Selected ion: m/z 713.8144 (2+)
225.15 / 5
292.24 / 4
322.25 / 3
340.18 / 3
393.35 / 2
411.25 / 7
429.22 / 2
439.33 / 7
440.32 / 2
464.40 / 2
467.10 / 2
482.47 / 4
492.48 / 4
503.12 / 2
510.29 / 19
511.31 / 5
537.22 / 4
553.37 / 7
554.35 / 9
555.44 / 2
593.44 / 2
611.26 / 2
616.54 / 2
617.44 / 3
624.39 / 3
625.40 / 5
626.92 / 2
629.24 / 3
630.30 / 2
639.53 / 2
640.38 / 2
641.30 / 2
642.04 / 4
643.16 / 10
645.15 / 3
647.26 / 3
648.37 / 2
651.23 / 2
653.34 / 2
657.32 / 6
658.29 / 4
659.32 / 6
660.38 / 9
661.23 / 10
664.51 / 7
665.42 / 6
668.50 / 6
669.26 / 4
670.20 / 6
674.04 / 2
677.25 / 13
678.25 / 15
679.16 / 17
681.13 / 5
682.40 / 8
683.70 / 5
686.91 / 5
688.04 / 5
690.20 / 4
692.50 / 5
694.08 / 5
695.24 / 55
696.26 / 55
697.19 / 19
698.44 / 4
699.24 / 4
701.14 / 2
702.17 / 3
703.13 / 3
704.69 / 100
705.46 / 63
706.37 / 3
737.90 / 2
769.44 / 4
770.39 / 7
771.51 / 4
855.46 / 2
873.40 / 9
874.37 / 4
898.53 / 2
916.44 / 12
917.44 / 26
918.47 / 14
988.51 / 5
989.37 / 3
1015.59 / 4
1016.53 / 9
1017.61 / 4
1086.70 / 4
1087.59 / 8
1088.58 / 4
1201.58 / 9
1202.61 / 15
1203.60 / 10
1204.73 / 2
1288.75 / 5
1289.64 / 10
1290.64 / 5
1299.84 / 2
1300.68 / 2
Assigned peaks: 439.33 y3, 554.35 y4, 770.39 y6, 917.44 y7, 1016.53 y8, 1087.59 y9, 1202.61 y10, 1289.64 y11, 225.15 b2, 340.18 b3, 411.25 b4, 510.29 b5, 657.32 b6, 873.40 b8, 988.51 b9, 322.25 b3-H2O, 855.46 b8-H2O, 704.69 prec-H2O++, 440.32 y3 isotope, 511.31 b5 isotope, 555.44 y4 isotope, 771.51 y6 isotope, 874.37 b8 isotope, 918.47 y7 isotope, 989.37 b9 isotope, 1017.61 y8 isotope, 1088.58 y9 isotope, 1203.60 y10 isotope, 1290.64 y11 isotope
Rank 1: HSDAVFTDN(+0.98)YTR
Posterior probability: 98%
PTMs: deamidation on N9 | Calculated monoisotopic mass: 1425.6161 Da | Share of listed intensity explained: 38% | Bond coverage: 8 of 11 | Neutral mass: 1425.614 Da

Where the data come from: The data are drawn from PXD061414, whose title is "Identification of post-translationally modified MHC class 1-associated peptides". The sample was obtained from Homo sapiens. Experimental condition: extract: MHC class I peptides, Fe-NTA IMAC phosphopeptide enrichment. The peptides result from digestion with trypsin. The measurements were made on Orbitrap Fusion. Fragment masses are of low resolution, good to about 0.5 m/z.